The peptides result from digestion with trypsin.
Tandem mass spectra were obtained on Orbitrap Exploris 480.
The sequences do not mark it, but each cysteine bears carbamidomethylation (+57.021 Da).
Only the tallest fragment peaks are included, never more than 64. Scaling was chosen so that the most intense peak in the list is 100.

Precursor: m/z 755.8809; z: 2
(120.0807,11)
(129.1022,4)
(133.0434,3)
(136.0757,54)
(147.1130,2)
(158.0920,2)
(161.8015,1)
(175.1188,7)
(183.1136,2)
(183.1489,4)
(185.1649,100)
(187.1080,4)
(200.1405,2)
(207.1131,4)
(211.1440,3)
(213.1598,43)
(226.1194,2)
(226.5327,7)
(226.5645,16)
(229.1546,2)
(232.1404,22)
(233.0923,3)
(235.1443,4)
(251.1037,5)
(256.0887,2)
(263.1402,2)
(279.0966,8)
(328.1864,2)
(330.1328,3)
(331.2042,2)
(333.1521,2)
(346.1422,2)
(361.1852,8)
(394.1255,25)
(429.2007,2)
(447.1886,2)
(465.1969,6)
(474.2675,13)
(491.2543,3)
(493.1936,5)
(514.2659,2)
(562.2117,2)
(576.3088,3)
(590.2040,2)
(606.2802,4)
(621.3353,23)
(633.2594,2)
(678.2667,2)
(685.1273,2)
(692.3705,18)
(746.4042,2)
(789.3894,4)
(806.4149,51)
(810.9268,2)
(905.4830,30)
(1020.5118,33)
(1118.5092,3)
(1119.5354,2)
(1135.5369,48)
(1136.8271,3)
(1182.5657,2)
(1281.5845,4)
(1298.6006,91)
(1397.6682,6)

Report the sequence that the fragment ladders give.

A neutral mass of 1509.747 Da follows from the precursor at m/z 755.8809 with charge 2+.

y series (read from the C-terminus; start 19.018, water plus a proton):
y1 175.1188: +156.1010 = R
y2 232.1404: +57.0216 = G
y3 361.1852: +129.0448 = E
y4 474.2675: +113.0823 = L/I
y5 621.3353: +147.0678 = F
y6 692.3705: +71.0352 = A
y7 806.4149: +114.0444 = N
y8 905.4830: +99.0681 = V
y9 1020.5118: +115.0288 = D
y10 1135.5369: +115.0251 = D
y11 1298.6006: +163.0637 = Y
y12 1397.6682: +99.0676 = V
Interval from the last y ion to the full peptide (MH+): 113.09 = L/I

In the b series, reading runs from the N-terminus and begins at a proton (1.007):
b2 213.1598: +212.1525 = a gap consistent with L/I + V
b4 491.2543: +278.0945 = a gap consistent with D + Y, or F + M, or M + M(+15.99)
b5 606.2802: +115.0259 = D

We match the spectrum to LVYDDVNAFLEGR, calculated mass 1509.746 Da. These steps cannot tell L from I.

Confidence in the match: 99%
Annotated peaks: 175.1188 = y1 | 232.1404 = y2 | 361.1852 = y3 | 474.2675 = y4 | 621.3353 = y5 | 692.3705 = y6 | 806.4149 = y7 | 905.4830 = y8 | 1020.5118 = y9 | 1135.5369 = y10 | 1298.6006 = y11 | 1397.6682 = y12 | 213.1598 = b2 | 491.2543 = b4 | 606.2802 = b5 | 158.0920 = y1-NH3 | 789.3894 = y7-NH3 | 1118.5092 = y10-NH3 | 1281.5845 = y11-NH3 | 185.1649 = a2 | 235.1443 = int. VY-CO | 251.1037 = int. YD-CO | 263.1402 = int. VY | 279.0966 = int. YD | 394.1255 = int. YDD | 493.1936 = int. VYDD | 120.0807 = imm(F) | 136.0757 = imm(Y)